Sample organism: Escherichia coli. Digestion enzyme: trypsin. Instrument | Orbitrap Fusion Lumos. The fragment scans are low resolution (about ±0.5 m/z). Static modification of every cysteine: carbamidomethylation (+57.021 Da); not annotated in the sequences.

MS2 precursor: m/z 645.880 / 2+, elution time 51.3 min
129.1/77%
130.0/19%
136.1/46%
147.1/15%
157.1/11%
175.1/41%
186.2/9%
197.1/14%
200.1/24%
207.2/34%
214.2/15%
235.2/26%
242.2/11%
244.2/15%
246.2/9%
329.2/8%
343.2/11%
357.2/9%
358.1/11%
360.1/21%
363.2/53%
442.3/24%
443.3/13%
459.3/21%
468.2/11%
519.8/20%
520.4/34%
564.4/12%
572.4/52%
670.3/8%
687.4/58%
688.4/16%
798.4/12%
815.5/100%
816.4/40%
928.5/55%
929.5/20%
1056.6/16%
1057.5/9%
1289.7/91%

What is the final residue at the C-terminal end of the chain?
Arginine, written R.

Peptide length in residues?
Length: 11 residues.

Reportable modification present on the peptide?
The answer is no.

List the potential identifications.
YAQIKDIVGKR
Est. probability: 0.99
Other candidates: none close

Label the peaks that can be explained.
| m/z | ion |
|---|---|
| 815.5 | y7 |
| 687.4 | y6 |
| 928.5 | y8 |
| 363.2 | b3 |
| 572.4 | y5 |
| 175.1 | y1 |
| 816.4 | y7 isotope |
| 207.2 | a2 |
| 235.2 | b2 |
| 442.3 | y4-NH3 |
| 360.1 | y3 |
| 459.3 | y4 |
| 929.5 | y8 isotope |
| 519.8 | y9-H2O++ |
| 1056.6 | y9 |
| 688.4 | y6 isotope |
| 798.4 | y7-NH3 |
| 564.4 | y10++ |
| 343.2 | y3-NH3 |
| 157.1 | y1-H2O |
| 1057.5 | y9 isotope |
| 670.3 | y6-NH3 |

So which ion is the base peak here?
mz=815.5; ion=y7; description=the last 7 residues (KDIVGKR), charge 1+

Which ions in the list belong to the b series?
b2 and b3.

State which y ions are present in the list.
y1, y3, y4, y5, y6, y7, y8, y9 and y10.